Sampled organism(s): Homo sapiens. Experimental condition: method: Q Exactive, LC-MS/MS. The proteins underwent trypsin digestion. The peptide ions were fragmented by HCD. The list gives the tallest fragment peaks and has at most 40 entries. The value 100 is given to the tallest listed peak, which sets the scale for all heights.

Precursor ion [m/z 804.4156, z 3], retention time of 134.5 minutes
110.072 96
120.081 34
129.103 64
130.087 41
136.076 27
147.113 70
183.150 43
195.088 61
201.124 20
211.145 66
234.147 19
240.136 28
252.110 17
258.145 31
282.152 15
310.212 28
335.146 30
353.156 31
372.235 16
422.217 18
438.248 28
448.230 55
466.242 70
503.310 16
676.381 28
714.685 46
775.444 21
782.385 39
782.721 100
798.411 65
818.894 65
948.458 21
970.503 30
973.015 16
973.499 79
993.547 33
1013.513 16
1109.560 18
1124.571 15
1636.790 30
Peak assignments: 147.11 y(1); 1636.79 y(15); 818.89 y(15)^2; 973.50 y(18)^2; 195.09 b(2); 252.11 b(3); 353.16 b(4); 466.24 b(5); 282.15 b(6)^2; 676.38 b(7); 775.44 b(8); 129.10 y(1)-H2O; 130.09 y(1)-NH3; 258.15 y(2)-H2O; 335.15 b(4)-H2O; 448.23 b(5)-H2O; 438.25 a(5); 798.41 parent-H2O^3; 183.15 internal IP-CO; 201.12 internal IS; 211.15 internal IP; 310.21 internal PIV; 110.07 imm. H; 120.08 imm. F
Possible identities:
  HGGTIPIVPTAEFQ(deam)DRISGASEK: fairly confident, 90%
Modifications: deamidation on Q14
Calculated monoisotopic mass: 2410.2129 Da
From protein: Glutamate dehydrogenase 1, mitochondrial (GLUD1, P00367)
Organism: Homo sapiens
Precursor neutral mass: 2410.225 Da